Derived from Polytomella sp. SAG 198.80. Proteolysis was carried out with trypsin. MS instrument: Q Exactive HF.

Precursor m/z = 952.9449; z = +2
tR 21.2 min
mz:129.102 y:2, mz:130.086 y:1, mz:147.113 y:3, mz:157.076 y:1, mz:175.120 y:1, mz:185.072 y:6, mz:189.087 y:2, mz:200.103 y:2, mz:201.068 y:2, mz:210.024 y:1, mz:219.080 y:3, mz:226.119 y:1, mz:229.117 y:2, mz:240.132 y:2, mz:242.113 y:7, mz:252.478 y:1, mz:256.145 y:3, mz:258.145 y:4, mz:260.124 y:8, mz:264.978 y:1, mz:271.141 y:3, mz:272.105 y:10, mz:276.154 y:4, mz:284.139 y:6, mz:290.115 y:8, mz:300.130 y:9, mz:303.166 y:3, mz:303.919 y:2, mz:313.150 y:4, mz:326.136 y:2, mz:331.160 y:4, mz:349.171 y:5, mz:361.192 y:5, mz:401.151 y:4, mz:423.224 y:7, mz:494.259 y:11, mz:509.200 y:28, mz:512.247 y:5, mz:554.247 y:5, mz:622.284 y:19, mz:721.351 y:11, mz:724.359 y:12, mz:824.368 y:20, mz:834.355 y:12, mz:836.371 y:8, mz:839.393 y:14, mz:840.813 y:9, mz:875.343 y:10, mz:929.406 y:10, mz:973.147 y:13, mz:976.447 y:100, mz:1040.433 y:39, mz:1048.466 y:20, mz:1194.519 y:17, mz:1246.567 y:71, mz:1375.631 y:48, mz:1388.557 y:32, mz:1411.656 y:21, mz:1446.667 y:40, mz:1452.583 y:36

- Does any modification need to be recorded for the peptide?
  Negative.

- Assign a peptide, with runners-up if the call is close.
  TSAAQAEGNVHDMVAFEK, firm

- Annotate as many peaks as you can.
  129.102 → y(1)-H2O
130.086 → y(1)-NH3
147.113 → y(1)
189.087 → b(2)
200.103 → int(AQ)
242.113 → b(3)-H2O
258.145 → y(2)-H2O
260.124 → b(3)
271.141 → int(AAQ)
276.154 → y(2)
303.166 → a(4)
313.150 → b(4)-H2O
331.160 → b(4)
423.224 → y(3)
494.259 → y(4)
512.247 → b(6)-H2O
724.359 → y(6)
839.393 → y(7)
976.447 → y(8)
1048.466 → b(11)-H2O
1375.631 → y(12)
1446.667 → y(13)

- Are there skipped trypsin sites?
  Zero.

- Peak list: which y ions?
  y1, y2, y3, y4, y6, y7, y8, y12 and y13.